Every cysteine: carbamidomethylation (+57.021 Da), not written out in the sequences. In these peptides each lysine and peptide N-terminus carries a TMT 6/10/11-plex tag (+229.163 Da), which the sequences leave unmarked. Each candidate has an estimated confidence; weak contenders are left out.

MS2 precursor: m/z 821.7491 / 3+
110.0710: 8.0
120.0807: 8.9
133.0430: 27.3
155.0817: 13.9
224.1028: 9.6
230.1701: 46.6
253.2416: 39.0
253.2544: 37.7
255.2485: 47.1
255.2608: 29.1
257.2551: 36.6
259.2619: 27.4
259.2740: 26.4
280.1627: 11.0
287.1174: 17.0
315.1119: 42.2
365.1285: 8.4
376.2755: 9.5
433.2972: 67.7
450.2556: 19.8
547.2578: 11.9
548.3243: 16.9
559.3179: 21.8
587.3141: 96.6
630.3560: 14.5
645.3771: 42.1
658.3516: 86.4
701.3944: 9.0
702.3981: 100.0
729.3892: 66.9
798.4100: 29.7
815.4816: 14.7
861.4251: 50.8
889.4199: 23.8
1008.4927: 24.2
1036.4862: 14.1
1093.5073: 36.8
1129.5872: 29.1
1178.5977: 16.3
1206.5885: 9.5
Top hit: YGHAACFGLQPGCIGPDGK, probability 99%
Precursor mass error: +0.6 ppm
Cleavages seen: 15 of 18
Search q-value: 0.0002
Protein match: Patched 1 (MGAL_10B005736, A0A8B6DY98)
Organism: Mytilus galloprovincialis
Observed mass: 2462.225 Da
Annotation: y5 = 702.3981, b3 = 587.3141, b4 = 658.3516, y2 = 433.2972, b5 = 729.3892, a6 = 861.4251, cleaved tag = 230.1701, int(PGC) = 315.1119, y4 = 645.3771, b8 = 1093.5073, y9 = 1129.5872, imm C(cam) = 133.0430, a7 = 1008.4927, b6 = 889.4199, a3 = 559.3179, b2 = 450.2556, y3 = 548.3243, a9 = 1178.5977, y6 = 815.4816, a4 = 630.3560, b7 = 1036.4862, int(PG) = 155.0817, b8^2 = 547.2578, b9 = 1206.5885, y1 = 376.2755, a5 = 701.3944, imm F = 120.0807, int(CFG) = 365.1285, imm H = 110.0710

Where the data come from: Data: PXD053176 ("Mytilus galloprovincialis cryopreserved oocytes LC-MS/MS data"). The sample material stems from Mytilus galloprovincialis. Sample conditions: material: oocytes; multiplexed conditions: seawater control, DMSO 1.5 M, ethylene glycol 1.5 M, each cryoprotectant with flash freezing or monitored slow freezing; fraction: 6. Proteins were proteolysed with trypsin. Tandem mass spectra were obtained on LTQ Orbitrap Elite.